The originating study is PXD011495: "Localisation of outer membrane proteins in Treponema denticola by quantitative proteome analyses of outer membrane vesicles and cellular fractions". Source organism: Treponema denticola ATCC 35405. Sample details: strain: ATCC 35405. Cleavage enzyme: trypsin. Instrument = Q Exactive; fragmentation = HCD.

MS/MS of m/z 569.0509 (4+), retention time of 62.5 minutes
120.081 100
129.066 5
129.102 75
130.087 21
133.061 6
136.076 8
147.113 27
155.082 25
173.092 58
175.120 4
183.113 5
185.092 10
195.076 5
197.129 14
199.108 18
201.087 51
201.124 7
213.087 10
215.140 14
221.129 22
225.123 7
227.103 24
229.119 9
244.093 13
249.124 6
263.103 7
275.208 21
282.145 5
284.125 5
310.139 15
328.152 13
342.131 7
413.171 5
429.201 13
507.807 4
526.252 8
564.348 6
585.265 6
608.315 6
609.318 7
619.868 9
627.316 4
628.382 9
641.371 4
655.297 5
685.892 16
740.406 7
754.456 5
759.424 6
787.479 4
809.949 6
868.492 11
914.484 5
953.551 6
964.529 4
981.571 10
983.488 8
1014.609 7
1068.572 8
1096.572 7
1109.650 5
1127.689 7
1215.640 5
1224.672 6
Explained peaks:
F immonium: 120.081
y1-H2O: 129.102
y1-NH3: 130.087
y1: 147.113
a2: 173.092
internal DP-CO: 185.092
internal PE-CO: 199.108
b2: 201.087
internal ID-CO: 201.124
internal DP: 213.087
internal TF-CO: 221.129
internal PE: 227.103
internal ID: 229.119
internal DQ: 244.093
internal TF: 249.124
internal FD: 263.103
y2: 275.208
internal PET-H2O: 310.139
internal PET: 328.152
internal DPE: 342.131
b4: 429.201
y8^2+: 507.807
b5: 526.252
y9^2+: 564.348
y10-NH3^2+: 619.868
y10^2+: 628.382
b6: 655.297
y11^2+: 685.892
y12^2+: 759.424
y6: 787.479
y13^2+: 809.949
y15-NH3^2+: 914.484
y8: 1014.609
y9: 1127.689
Peptide: AEIDPETFDQLNIRENIKK - 0.99
Calculated monoisotopic mass: 2272.1699 Da | Mass error: +2.0 ppm | Intensity explained: 74% | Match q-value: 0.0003 | From protein: Cytoplasmic filament protein A (cfpA, Q73PF7) | Taxon: Treponema denticola | Observed mass: 2272.174 Da | Order not fixed by the main ion series: A1-E2, I3-D4, N12-I13, R14-I17